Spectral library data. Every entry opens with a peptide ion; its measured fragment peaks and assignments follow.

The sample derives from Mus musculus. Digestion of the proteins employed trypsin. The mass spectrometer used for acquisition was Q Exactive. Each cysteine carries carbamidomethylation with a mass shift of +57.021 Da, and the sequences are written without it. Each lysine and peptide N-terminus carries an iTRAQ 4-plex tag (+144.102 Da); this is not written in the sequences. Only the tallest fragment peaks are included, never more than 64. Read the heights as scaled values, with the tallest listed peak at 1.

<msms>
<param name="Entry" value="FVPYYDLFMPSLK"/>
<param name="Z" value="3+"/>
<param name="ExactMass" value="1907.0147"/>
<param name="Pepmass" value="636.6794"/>
<peak_mz>102.055 104.053 110.071 120.081 136.076 145.109 159.092 175.119 185.092 201.123 215.139 228.182 233.128 256.144 260.136 261.124 279.097 291.215 292.178 294.695 359.204 377.214 387.188 391.246 402.247 404.299 420.258 422.257 473.321 478.241 478.279 487.265 490.297 491.331 501.316 502.273 506.273 507.289 521.305 539.214 570.374 577.346 588.384 603.382 605.342 618.319 623.369 651.363 652.298 693.369 719.424 732.425 736.383 790.423 802.444 814.430 832.378 845.519 860.501 883.451 915.418 929.453 933.430 1042.536</peak_mz>
<int>0.04 0.10 0.07 0.76 0.48 0.15 0.08 0.10 0.08 0.05 0.05 0.06 0.06 0.05 0.05 0.05 0.11 0.80 0.14 0.19 0.05 0.05 0.07 0.49 0.07 0.31 0.10 0.04 0.05 0.06 0.04 0.05 0.05 0.37 0.07 0.06 0.18 0.24 0.19 0.25 0.06 0.05 1.00 0.08 0.31 0.06 0.05 0.28 0.04 0.12 0.15 0.13 0.20 0.15 0.10 0.06 0.07 0.08 0.07 0.06 0.06 0.64 0.06 0.12</int>
<ion>"" "imm. M" "" "imm. F" "imm. Y" "cleaved tag" "" "" "int. PS" "int. SL" "" "" "int. PY-CO" "" "" "int. PY" "int. YD" "y1" "b1" "y4++" "" "" "" "b2" "" "y2" "" "" "y3-H2O" "" "" "" "y7++" "y3" "" "" "" "" "" "int. PYYD" "y4-H2O" "" "y4" "" "" "" "a4" "b4" "int. PYYDL" "" "y5" "" "" "" "" "b5" "" "" "" "" "" "b6" "" "b7"</ion>
</msms>
Confidence in the match: very strong

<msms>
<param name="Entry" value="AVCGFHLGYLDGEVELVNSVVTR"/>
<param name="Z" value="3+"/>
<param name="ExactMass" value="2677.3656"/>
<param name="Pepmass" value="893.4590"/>
<peak_mz>110.071 120.081 126.055 133.043 136.076 138.055 145.108 158.092 159.091 175.119 188.151 193.097 197.128 201.123 204.086 216.147 229.118 246.156 259.140 276.167 291.214 301.151 308.172 315.215 375.235 384.235 394.703 408.700 465.243 472.288 487.301 493.753 508.253 532.266 543.326 561.288 569.341 575.285 582.420 610.415 634.369 639.294 650.311 651.340 656.411 675.381 679.336 689.843 716.408 737.394 752.379 763.392 768.875 774.444 788.400 816.393 848.467 872.498 887.532 933.565 1016.573 1115.641 1173.586 1301.706</peak_mz>
<int>1.00 0.57 0.10 0.10 0.48 0.19 0.26 0.12 0.23 0.49 0.11 0.10 0.11 0.12 0.19 0.14 0.11 0.11 0.10 0.11 0.22 0.11 0.10 0.18 0.10 0.11 0.44 0.73 0.16 0.15 0.13 0.52 0.17 0.44 0.13 0.17 0.22 0.17 0.09 0.14 0.11 0.17 0.09 0.49 0.11 0.21 0.74 0.12 0.12 0.10 0.14 0.09 0.12 0.28 0.12 0.20 0.12 0.10 0.32 0.10 0.17 0.17 0.09 0.15</int>
<ion>"imm. H" "imm. F" "" "imm. C(cam)" "imm. Y" "" "cleaved tag" "y1-NH3" "" "y1" "a1" "" "" "int. VT" "" "b1" "int. LD" "" "y2-NH3" "y2" "" "int. VNS" "int. HLG" "b2" "y3" "" "" "b6++" "b7++" "" "" "b8++" "" "b4" "y5-H2O" "" "" "b9++" "" "" "" "" "" "a5" "" "y6" "b5" "" "" "" "" "" "" "y7" "a6" "b6" "" "" "y8" "" "y9" "y10" "y21-H2O++" "y12"</ion>
</msms>
Confidence in the match: very strong

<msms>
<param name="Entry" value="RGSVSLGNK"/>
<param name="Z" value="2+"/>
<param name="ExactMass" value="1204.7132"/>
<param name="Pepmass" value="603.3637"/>
<peak_mz>138.067 145.109 198.107 200.111 201.115 228.183 259.189 284.184 291.215 388.232 400.244 405.259 410.228 428.238 445.260 462.280 474.279 499.313 509.297 516.340 527.307 531.314 542.808 544.334 575.365 580.362 580.857 582.355 585.848 586.344 588.361 594.359 594.853 596.329 613.355 614.339 631.366 662.398 709.414 716.456 727.425 744.453 761.476 772.398 784.447 801.472 818.499 819.486 844.515 848.499 887.518 888.507 898.489 899.477 905.520 915.515 916.502 932.539 933.527 1026.581 1027.573 1043.609 1044.596 1061.621</peak_mz>
<int>0.06 0.30 0.45 0.14 0.16 0.17 0.07 0.14 0.62 0.11 0.08 0.23 0.09 0.23 0.06 0.54 0.05 0.12 0.09 0.10 0.20 0.07 0.33 0.05 0.22 0.05 0.08 0.06 0.07 0.12 0.05 0.22 0.97 0.15 0.08 0.21 0.06 0.34 0.08 0.14 0.06 0.06 0.07 0.05 0.06 0.08 0.07 0.07 0.05 0.07 0.10 0.05 0.07 0.08 0.23 0.20 0.42 0.07 0.60 0.05 0.06 0.08 0.43 1.00</int>
<ion>"" "cleaved tag" "" "" "" "" "" "" "y1" "y2-NH3" "" "y2" "" "b3-NH3" "" "y3" "" "" "" "a4" "b4-NH3" "" "" "b4" "y4" "" "" "" "" "" "" "precursor-H2O++" "precursor-NH3++" "" "b5-H2O" "b5-NH3" "b5" "y5" "" "a6" "b6-NH3" "b6" "" "" "b7-NH3" "b7" "" "" "" "y7" "a8" "" "b8-NH3" "" "y8" "b8" "" "" "" "" "" "" "" ""</ion>
</msms>
Confidence in the match: very strong